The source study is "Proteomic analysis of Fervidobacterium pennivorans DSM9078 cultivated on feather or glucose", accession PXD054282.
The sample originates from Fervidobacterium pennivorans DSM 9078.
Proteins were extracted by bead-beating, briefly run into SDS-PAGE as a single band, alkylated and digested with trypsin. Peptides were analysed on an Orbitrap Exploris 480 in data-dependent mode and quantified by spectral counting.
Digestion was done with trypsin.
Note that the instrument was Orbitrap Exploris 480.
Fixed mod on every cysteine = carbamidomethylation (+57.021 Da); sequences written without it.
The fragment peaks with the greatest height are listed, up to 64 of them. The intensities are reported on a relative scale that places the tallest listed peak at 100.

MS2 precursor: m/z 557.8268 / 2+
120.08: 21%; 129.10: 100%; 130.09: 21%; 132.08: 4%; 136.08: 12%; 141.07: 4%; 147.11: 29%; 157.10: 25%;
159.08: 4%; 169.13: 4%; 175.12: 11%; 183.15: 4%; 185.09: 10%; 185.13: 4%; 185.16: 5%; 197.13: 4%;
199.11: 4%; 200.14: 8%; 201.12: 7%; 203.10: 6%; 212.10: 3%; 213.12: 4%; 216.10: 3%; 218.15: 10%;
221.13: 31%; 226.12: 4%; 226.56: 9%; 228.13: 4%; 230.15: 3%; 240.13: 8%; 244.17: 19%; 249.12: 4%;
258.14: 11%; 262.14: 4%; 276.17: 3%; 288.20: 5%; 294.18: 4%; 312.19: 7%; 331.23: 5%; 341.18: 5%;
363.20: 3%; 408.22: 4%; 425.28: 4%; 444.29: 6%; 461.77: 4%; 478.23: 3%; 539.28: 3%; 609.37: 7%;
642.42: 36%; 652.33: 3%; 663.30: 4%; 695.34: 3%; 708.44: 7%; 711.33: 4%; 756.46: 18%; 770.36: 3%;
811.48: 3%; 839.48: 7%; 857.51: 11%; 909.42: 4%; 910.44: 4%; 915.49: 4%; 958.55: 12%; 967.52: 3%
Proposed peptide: GVTTNPTLIAK
Confidence in the match: secure, 99%
Could also be: none close
Modified residues: none
Theoretical neutral mass: 1113.6394 Da
Precursor mass error: -0.3 ppm
Source protein: Probable transaldolase (tal, H9UEJ5)
Protein positions: 24-34
Organism: Fervidobacterium pennivorans
Peptide ends: one end was not made by the enzyme
What each peak is:
mz,ion
129.10,a2
130.09,y1-17
147.11,y1
157.10,b2
185.09,internal-TT-18
185.13,internal-IA
199.11,internal-PT
200.14,y2-18
201.12,y2-17
203.10,internal-TT
212.10,internal-NP
216.10,internal-TN
218.15,y2
230.15,a3
240.13,b3-18
258.14,b3
294.18,internal-PTL-18
312.19,internal-PTL
331.23,y3
341.18,b4-18
425.28,internal-PTLI
642.42,y6
756.46,y7
857.51,y8
958.55,y9